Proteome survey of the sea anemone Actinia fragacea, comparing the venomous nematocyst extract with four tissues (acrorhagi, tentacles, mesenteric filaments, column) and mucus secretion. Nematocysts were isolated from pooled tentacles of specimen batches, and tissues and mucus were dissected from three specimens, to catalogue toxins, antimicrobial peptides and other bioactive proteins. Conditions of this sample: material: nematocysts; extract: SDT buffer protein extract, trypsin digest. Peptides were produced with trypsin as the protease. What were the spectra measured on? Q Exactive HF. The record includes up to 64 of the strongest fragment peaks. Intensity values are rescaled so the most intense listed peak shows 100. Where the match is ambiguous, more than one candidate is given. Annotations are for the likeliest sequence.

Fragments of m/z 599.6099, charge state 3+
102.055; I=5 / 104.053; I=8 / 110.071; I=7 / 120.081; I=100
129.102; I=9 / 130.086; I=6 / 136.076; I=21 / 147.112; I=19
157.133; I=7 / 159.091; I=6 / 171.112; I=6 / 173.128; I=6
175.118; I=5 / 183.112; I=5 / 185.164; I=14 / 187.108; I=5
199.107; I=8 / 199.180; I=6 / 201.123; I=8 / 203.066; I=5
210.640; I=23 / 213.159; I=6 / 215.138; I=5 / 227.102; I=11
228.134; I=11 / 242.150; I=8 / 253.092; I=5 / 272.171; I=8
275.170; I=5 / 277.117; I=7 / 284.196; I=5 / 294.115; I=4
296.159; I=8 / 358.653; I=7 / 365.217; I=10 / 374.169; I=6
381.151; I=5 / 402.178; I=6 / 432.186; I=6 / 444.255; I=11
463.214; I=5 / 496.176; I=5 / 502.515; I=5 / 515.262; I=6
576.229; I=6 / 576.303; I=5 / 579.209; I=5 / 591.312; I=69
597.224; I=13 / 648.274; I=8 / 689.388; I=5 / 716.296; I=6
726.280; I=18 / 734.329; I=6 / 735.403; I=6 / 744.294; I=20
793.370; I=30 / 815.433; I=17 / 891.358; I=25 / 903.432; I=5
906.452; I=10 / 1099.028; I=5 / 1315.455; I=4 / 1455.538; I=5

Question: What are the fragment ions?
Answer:
* 147.112 = y1 +K
* 365.217 = y3 +FA
* 183.112 = y3^2+
* 591.312 = y5 +PE
* 296.159 = y5^2+
* 793.370 = y7 +SD
* 906.452 = y8 +L
* 381.151 = b3 +DQH
* 496.176 = b4 +D
* 597.224 = b5 +T
* 744.294 = b6 +F
* 891.358 = b7 +F
* 129.102 = y1-18
* 130.086 = y1-17
* 201.123 = y2-17
* 579.209 = b5-18
* 726.280 = b6-18
* 716.296 = a6
* 199.107 = internal PE-28
* 203.066 = internal SD
* 227.102 = internal PE
* 253.092 = internal HD
* 277.117 = internal EF
* 374.169 = internal PEF
* 463.214 = internal FLSD
* 102.055 = immonium E
* 110.071 = immonium H
* 120.081 = immonium F

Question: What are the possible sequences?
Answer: DQHDTFFLSDPEFAK
Reliability: 0.99

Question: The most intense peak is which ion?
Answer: m/z 120.081: immonium F, the immonium ion of phenylalanine.

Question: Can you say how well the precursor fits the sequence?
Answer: With a calculated m/z of 599.6091, the error comes to +1.4 ppm.